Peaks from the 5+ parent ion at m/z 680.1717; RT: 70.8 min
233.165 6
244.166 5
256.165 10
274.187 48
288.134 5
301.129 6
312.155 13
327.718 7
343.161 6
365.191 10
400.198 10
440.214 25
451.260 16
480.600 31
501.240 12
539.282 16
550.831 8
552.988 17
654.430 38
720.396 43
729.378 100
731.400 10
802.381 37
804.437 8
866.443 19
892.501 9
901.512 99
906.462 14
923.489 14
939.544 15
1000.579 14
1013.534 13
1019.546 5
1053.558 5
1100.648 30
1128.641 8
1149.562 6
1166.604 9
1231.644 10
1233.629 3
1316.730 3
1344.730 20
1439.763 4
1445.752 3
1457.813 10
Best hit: VNWTPEVNKEHLVQGLLPDVQVPTSVKDVR - high
Modified residues: none
Calculated monoisotopic mass: 3395.8201 Da
Error: +0.6 ppm
Bonds covered: 8 of 29
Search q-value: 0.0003
Source protein: Structural maintenance of chromosomes flexible hinge domain-containing protein 1 (Smchd1, Q6P5D8)
Organism: Mus musculus
Observed mass: 3395.822 Da
Peaks accounted for: 274.19 y2, 901.51 y8, 451.26 y8 2+, 1000.58 y9, 1128.64 y10, 720.40 y13 2+, 480.60 y13 3+, 400.20 b3, 501.24 b4, 866.44 b15 2+, 1019.55 b18-NH3 2+, 312.16 PDV internal, 343.16 EVN internal, 440.21 PEVN internal, 539.28 PDVQV internal

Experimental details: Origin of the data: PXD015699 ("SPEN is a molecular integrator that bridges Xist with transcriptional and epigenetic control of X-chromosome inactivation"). Material from Mus musculus was analysed. Recorded for this sample: material: nuclear extract; extract: GFP-trap immunoprecipitate. The proteins had been digested by trypsin. Fragment spectra were generated by HCD and measured on Q Exactive HF-X.